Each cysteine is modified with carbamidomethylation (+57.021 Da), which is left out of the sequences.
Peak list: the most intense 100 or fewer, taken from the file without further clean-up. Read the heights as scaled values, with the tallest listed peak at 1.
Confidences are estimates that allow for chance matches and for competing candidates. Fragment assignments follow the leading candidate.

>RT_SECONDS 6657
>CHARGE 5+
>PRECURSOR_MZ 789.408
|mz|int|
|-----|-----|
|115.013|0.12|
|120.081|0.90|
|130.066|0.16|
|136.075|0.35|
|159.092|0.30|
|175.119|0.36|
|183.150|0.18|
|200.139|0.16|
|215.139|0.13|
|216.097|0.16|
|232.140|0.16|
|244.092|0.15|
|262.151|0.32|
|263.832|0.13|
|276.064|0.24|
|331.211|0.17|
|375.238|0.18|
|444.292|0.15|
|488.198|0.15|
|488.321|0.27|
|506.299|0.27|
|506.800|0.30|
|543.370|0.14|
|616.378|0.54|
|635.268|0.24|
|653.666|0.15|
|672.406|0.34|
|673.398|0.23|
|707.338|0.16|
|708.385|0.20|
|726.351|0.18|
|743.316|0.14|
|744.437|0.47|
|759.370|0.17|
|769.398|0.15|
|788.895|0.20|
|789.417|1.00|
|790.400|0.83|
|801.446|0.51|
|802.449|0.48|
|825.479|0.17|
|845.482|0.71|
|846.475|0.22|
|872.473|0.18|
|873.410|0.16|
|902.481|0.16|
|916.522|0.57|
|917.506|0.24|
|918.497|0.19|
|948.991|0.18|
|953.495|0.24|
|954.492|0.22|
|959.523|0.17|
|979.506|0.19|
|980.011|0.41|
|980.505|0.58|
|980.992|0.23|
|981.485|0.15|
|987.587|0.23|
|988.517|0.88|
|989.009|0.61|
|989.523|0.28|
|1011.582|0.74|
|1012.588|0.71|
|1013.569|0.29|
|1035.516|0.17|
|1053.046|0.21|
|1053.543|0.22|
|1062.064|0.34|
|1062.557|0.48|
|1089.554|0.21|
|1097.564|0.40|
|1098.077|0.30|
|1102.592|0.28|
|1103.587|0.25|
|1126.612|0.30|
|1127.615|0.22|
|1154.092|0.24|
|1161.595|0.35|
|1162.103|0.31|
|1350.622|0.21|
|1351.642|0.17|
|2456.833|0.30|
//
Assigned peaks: y1 175.12, y2 262.15, y3 375.24, y4 488.32, y5 616.38, y6 744.44, y7 845.48, y8 916.52, y10 1102.59, b18++ 988.52, b19++ 1062.06, b20++ 1097.56, b21++ 1161.60, b18-H2O++ 979.51, b18-NH3++ 980.01, b19-H2O++ 1053.05, a2 200.14, immonium F 120.08, immonium Y 136.08, b18-NH3++ iso1 980.51, b19-H2O++ iso1 1053.54, b19++ iso1 1062.56, y10 iso1 1103.59, b21++ iso1 1162.10
Possible sequences:
- QVAGTM(+15.99)KLELAQYREVAAFAQFGSDLDAATQQLLSR	highly likely
Chemical formula: C172H276N48O56S; Calculated mass: 3941.9946 Da; Share of listed intensity explained: 39%; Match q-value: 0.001
Probably mixed in: DCPVSSYNEWDPLEEVIVGR [z=3] - y2 232.14, b2 276.06, y3 331.21, y4 444.29, y6 672.41, y7 801.45, y9 1011.58, y10 1126.61

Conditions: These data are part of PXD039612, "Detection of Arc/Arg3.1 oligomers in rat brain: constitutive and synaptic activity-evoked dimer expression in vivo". The sample material stems from Rattus norvegicus. For digestion, trypsin was used. Instrument: Orbitrap Exploris 480, HCD.